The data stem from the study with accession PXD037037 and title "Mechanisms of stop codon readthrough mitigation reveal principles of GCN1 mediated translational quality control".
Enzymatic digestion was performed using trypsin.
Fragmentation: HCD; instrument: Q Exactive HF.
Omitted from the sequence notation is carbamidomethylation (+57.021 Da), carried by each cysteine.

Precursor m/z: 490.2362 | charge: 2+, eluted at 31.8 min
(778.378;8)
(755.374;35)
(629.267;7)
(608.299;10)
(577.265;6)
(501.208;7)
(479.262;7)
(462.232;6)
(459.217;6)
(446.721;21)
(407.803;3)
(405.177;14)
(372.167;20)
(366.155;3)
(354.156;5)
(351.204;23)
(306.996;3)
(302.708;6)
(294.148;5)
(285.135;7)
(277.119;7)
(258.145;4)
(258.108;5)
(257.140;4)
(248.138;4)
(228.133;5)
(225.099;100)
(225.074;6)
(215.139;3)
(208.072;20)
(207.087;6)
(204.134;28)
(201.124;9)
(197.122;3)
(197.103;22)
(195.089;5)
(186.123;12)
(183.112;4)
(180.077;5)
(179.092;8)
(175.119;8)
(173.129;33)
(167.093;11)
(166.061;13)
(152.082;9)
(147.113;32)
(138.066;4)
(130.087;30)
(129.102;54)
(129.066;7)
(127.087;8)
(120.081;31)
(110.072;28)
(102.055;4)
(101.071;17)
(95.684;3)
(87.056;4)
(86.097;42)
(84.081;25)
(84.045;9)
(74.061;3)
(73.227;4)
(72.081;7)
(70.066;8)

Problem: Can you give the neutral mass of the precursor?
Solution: Using (m/z − 1.00728) × 2, the mass is 978.458 Da.

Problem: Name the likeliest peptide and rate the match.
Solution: SHFEQFGK [99%]

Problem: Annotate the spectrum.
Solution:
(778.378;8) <?>
(755.374;35) <y6>
(629.267;7) <b5>
(608.299;10) <y5>
(577.265;6) <?>
(501.208;7) <b4>
(479.262;7) <y4>
(462.232;6) <y4-NH3>
(459.217;6) <?>
(446.721;21) <y7^2>
(407.803;3) <?>
(405.177;14) <int. FEQ>
(372.167;20) <b3>
(366.155;3) <?>
(354.156;5) <b3-H2O>
(351.204;23) <y3>
(306.996;3) <?>
(302.708;6) <?>
(294.148;5) <?>
(285.135;7) <int. HF>
(277.119;7) <int. FE>
(258.145;4) <?>
(258.108;5) <int. EQ>
(257.140;4) <int. HF-CO>
(248.138;4) <?>
(228.133;5) <?>
(225.099;100) <b2>
(225.074;6) <?>
(215.139;3) <?>
(208.072;20) <?>
(207.087;6) <b2-H2O>
(204.134;28) <y2>
(201.124;9) <?>
(197.122;3) <?>
(197.103;22) <a2>
(195.089;5) <?>
(186.123;12) <y2-H2O>
(183.112;4) <?>
(180.077;5) <?>
(179.092;8) <?>
(175.119;8) <?>
(173.129;33) <?>
(167.093;11) <?>
(166.061;13) <?>
(152.082;9) <?>
(147.113;32) <y1>
(138.066;4) <?>
(130.087;30) <y1-NH3>
(129.102;54) <y1-H2O>
(129.066;7) <?>
(127.087;8) <?>
(120.081;31) <immonium F>
(110.072;28) <immonium H>
(102.055;4) <immonium E>
(101.071;17) <immonium Q>
(95.684;3) <?>
(87.056;4) <?>
(86.097;42) <?>
(84.081;25) <immonium K-NH3>
(84.045;9) <immonium E-H2O>
(74.061;3) <?>
(73.227;4) <?>
(72.081;7) <?>
(70.066;8) <?>

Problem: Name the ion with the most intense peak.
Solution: Ion b2 is the peak at m/z 225.099: the first 2 residues (SH), charge 1+.

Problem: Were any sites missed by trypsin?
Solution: None were missed.

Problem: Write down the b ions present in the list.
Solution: b2, b3, b4 and b5.